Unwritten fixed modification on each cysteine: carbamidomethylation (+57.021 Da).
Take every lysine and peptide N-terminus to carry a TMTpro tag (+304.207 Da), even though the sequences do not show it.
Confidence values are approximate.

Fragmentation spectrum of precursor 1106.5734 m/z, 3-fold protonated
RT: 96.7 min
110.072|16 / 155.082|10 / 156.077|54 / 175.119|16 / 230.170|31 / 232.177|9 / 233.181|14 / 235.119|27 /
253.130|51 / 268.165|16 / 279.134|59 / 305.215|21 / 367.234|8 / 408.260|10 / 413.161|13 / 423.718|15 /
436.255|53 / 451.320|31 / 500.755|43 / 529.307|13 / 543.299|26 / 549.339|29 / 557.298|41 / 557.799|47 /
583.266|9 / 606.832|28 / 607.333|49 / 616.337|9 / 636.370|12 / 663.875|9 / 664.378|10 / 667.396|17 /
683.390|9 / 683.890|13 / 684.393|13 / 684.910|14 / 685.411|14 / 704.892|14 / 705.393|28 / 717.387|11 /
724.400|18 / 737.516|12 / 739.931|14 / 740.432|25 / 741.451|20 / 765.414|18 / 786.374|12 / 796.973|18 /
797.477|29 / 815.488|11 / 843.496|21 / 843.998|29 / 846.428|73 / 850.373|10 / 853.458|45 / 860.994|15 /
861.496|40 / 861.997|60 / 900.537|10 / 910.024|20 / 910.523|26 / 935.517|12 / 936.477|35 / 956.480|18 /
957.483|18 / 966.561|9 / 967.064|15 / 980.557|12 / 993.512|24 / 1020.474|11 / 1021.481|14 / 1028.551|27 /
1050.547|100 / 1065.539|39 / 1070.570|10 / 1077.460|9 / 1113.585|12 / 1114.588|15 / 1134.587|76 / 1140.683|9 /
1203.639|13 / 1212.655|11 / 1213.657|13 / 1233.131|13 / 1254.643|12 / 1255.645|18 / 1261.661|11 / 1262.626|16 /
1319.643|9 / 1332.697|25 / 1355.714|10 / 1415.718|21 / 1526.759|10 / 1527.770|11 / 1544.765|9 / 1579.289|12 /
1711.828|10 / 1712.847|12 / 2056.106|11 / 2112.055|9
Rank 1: MISEGLDPDLLERPDAPVPDGESEK
Estimated confidence: 99%
Other possibilities: none in contention
Chemical formula: C131[13C]14H235N31[15N]4O50S | Calculated mass: 3316.6994 Da | Precursor mass error: -0.3 ppm | Taxon: Homo sapiens | Measured neutral mass: 3316.698 Da | Residues the ladder does not order: G5-L6, P8-D9, L10-R13, P14-D15, P17-V18, P19-D20, G21-E22, S23-E24
Fragment annotation:
mz,ion
268.165,int. APV
305.215,intact tag
408.260,a1
436.255,b1
451.320,y1
549.339,b2
636.370,b3
667.396,y3
724.400,int. PDLLER
765.414,b4
853.458,y5
935.517,b6
993.512,b15^2
1028.551,y16^2
1050.547,b7
1065.539,y7
1134.587,y18^2
1233.131,b20^2
1261.661,y9
1262.626,b9
1332.697,y10
1526.759,y12-H2O
1527.770,y12-H2O iso1
1544.765,y12
2056.106,y16

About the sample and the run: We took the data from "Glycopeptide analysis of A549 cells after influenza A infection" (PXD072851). Experimental condition: organism: Homo sapiens; influenza A virus; strain: A549; material: cells; fraction: F13. Enzyme used for proteolysis: trypsin. Fragmentation was done with HCD.